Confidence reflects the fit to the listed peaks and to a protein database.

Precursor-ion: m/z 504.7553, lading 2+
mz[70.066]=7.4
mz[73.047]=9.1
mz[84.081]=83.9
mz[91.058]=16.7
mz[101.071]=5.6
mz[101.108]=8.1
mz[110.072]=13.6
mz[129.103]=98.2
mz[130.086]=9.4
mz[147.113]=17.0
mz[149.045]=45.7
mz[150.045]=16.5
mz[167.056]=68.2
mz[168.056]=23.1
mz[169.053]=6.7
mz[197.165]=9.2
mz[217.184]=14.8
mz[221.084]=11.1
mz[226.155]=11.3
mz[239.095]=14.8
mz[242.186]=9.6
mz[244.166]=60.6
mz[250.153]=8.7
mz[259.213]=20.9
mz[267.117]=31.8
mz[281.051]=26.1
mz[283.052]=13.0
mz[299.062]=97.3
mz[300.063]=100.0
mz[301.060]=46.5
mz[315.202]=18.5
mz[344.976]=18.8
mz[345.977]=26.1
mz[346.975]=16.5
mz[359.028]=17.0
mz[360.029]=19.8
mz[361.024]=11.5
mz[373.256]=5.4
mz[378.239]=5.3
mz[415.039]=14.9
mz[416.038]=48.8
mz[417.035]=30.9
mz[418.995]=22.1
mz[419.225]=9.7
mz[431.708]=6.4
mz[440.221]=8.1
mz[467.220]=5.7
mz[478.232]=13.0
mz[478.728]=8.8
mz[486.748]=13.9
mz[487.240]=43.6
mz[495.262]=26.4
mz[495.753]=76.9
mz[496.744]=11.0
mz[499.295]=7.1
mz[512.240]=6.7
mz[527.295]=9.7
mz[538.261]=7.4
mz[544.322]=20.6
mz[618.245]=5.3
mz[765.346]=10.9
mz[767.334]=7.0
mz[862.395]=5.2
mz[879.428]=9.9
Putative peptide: no confident match

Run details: The origin of the sample is Mus musculus. Sample conditions: strain: NRAS-mutated mouse melanoma cells; material: cultured melanoma cells; medium: HAM F-12 with 10% fetal bovine serum; extract: anti-ARAF immunoprecipitation, on-bead tryptic digest. Proteins were cut into peptides with trypsin. These are HCD spectra acquired on Q Exactive HF-X.